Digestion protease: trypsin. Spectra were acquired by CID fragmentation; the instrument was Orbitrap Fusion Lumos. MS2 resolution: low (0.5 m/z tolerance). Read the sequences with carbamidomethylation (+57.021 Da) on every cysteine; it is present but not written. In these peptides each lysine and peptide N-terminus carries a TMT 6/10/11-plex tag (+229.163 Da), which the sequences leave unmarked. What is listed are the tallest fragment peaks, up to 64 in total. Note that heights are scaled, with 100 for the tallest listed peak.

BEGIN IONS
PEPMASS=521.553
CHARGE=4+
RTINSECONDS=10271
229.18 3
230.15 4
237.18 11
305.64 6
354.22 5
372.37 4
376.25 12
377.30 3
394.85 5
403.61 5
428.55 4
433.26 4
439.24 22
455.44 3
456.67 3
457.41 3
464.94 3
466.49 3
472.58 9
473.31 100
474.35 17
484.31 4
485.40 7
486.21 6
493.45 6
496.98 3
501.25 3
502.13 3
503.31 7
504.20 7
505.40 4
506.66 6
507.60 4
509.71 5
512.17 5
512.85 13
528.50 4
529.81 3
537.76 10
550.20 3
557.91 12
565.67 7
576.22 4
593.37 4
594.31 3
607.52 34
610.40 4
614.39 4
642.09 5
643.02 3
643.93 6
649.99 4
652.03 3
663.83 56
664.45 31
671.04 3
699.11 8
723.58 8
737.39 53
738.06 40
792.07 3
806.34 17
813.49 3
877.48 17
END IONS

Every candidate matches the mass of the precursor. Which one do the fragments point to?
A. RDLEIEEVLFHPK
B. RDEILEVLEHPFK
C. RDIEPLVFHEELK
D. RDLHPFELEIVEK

A

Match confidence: 0.99
What each peak is: 376.25 y1; 473.31 y2; 237.18 y2^2; 610.40 y3; 501.25 b2; 557.91 b7^2; 607.52 b8^2; 663.83 b9^2; 737.39 b10^2; 806.34 b11^2; 537.76 b11^3; 377.30 y1 isotope; 474.35 y2 isotope